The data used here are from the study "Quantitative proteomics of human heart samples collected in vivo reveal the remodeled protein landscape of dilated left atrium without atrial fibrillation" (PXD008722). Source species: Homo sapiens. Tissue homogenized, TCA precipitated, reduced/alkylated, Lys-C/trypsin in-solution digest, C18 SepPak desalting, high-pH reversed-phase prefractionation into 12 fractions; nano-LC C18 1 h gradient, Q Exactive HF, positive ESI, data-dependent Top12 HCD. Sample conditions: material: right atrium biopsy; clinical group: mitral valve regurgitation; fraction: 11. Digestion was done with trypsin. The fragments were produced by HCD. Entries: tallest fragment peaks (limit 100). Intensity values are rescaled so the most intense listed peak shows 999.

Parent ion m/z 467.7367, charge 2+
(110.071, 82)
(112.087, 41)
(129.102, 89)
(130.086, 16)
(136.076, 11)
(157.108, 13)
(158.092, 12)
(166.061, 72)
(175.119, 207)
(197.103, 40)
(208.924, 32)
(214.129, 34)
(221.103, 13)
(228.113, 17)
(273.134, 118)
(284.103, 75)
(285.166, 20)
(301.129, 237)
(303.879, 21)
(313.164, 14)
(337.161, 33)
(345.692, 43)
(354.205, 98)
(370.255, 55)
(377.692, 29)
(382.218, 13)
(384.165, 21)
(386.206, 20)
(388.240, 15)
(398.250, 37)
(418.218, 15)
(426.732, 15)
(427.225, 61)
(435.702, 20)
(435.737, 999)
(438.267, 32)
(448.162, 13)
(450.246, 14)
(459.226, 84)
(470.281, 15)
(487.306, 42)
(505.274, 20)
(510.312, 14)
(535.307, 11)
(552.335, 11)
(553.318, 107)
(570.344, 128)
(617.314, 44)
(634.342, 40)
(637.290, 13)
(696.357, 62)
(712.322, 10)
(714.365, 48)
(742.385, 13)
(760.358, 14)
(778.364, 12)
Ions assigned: 110.07 -> Imm-H | 112.09 -> Imm-R-NH3 | 136.08 -> Imm-Y | 157.11 -> y1-H2O+ | 158.09 -> y1-NH3+ | 175.12 -> y1+ | 273.13 -> a2+ | 301.13 -> b2+ | 354.21 -> y6-CH4SO++ | 377.69 -> y6-NH3++ | 384.17 -> b3-CH4SO+ | 386.21 -> y6++ | 388.24 -> y3+ | 435.74 -> p-CH4SO++ | 448.16 -> b3+ | 459.23 -> p-NH3++ | 470.28 -> y4-NH3+ | 487.31 -> y4+ | 570.34 -> y5-CH4SO+ | 617.31 -> y5-NH3+ | 634.34 -> y5+ | 696.36 -> b6-CH4SO+ | 760.36 -> b6+
Candidates, best first:
1. YHM[Oxidation]VGRR	confident, 99%
Mods: oxidation on M3; Calculated mass: 933.4603 Da; Backbone bonds with an ion: 5 of 6; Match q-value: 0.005; From protein: Transforming growth factor-beta-induced protein ig-h3 (TGFBI, Q15582); Position in protein: 173-179; Organism: Homo sapiens; Stretches of unproven order: G5-R6